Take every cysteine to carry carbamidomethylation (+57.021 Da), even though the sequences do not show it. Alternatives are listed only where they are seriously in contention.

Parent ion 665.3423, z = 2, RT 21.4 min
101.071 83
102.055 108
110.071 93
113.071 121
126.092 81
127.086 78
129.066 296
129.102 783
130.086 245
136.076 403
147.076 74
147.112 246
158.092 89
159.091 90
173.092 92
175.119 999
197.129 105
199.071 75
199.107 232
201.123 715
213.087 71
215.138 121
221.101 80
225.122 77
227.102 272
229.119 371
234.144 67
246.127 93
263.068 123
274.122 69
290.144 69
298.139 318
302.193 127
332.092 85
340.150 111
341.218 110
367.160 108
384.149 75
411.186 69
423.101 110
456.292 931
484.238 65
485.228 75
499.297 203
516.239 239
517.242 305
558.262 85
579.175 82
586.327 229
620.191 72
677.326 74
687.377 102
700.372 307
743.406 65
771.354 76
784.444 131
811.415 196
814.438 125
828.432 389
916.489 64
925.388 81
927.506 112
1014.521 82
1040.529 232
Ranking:
1) DLSSVQNSPVQR, probability 0.99
PTMs: none
Formula: C54H92N18O21
Monoisotopic mass: 1328.6684 Da
Error: +1.2 ppm
Matched intensity: 35%
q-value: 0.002
Source protein: Tyrosine specific protein phosphatases domain-containing protein (PHATRDRAFT_45376, B7FXG9)
Species: Phaeodactylum tricornutum
Peaks accounted for: y1 = 175.119 | a2 = 201.123 | y7 = 828.432 | b2 = 229.119 | b3-H2O = 298.139 | y6 = 700.372 | y5 = 586.327 | y4 = 499.297 | y7-NH3 = 811.415 | y8 = 927.506 | y1-NH3 = 158.092 | imm Q = 101.071 | y9 = 1014.521 | b5-H2O = 484.238

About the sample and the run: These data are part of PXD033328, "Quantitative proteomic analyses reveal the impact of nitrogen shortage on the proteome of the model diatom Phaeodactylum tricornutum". Species of origin: Phaeodactylum tricornutum. Recorded for this sample: strain: Pt1 CCMP2561; material: cells; time: 7 days. The protease used was trypsin. MS2 spectra: HCD, acquired on Q Exactive HF.